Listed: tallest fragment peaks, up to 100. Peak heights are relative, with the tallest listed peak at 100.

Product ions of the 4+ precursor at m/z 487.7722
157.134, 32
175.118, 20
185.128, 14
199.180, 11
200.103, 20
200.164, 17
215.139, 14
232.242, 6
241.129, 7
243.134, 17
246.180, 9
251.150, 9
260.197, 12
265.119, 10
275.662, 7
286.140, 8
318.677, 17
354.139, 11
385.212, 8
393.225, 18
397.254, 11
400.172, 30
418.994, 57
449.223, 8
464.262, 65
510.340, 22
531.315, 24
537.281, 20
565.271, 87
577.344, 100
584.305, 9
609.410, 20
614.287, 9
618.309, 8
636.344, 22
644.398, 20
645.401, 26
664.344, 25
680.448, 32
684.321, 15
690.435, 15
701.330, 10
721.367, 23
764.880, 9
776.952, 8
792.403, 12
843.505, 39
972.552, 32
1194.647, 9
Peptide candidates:
1) TRYSGVGAAIEYAVLHLK	0.99
Calculated monoisotopic mass: 1947.0578 Da | Share of listed intensity explained: 40% | Backbone bonds with an ion: 11 of 17 | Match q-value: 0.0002 | Neutral mass: 1947.060 Da
Fragment matches:
GAA internal 200.103
b2-17 241.129
y2 260.197
AAIE internal 385.212
a3 393.225
y3 397.254
y4 510.340
a5 537.281
b5 565.271
y5 609.410
a6 636.344
b6 664.344
y6 680.448
b7 721.367
b8 792.403
y7 843.505
y8 972.552

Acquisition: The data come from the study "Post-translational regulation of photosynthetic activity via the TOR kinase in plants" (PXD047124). The sample was prepared from Nicotiana benthamiana. Conditions of this sample: material: leaf. The sample was digested using trypsin. Instrument: Q Exactive, HCD.